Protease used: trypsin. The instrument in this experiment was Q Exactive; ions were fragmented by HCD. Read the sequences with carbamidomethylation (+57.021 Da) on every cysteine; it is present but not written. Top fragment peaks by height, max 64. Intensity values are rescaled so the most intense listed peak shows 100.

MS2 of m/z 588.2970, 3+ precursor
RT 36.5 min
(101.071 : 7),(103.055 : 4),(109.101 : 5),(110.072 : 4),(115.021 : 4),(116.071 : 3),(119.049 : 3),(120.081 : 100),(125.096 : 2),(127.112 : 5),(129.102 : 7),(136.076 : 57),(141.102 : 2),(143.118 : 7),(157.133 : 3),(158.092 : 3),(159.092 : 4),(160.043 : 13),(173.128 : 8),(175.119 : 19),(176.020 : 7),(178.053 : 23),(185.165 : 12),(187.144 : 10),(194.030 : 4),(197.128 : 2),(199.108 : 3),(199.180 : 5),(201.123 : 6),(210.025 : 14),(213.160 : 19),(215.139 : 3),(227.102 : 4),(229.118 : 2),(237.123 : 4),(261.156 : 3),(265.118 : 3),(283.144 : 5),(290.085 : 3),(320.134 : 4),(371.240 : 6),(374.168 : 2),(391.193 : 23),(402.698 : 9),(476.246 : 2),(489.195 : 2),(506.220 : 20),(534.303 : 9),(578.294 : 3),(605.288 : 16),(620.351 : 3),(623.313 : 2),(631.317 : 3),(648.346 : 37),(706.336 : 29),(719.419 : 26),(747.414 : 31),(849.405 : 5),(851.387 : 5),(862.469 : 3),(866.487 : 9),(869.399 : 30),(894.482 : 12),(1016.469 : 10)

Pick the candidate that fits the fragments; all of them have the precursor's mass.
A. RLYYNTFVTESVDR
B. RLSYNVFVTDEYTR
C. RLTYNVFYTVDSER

Which one? C, RLTYNVFYTVDSER.

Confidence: 0.99
Peaks accounted for:
- F immonium, 120.081
- Y immonium, 136.076
- y1-NH3, 158.092
- internal-TV-CO, 173.128
- y1, 175.119
- internal-LT-CO, 187.144
- internal-LT-H2O, 197.128
- internal-TV, 201.123
- internal-LT, 215.139
- internal-TY-CO, 237.123
- internal-TY, 265.118
- b3, 371.240
- y3-NH3, 374.168
- y3, 391.193
- y4-NH3, 489.195
- y4, 506.220
- b4, 534.303
- y5, 605.288
- a5, 620.351
- b5-NH3, 631.317
- b5, 648.346
- y6, 706.336
- a6, 719.419
- b6, 747.414
- y7-H2O, 851.387
- a7, 866.487
- y7, 869.399
- b7, 894.482
- y8, 1016.469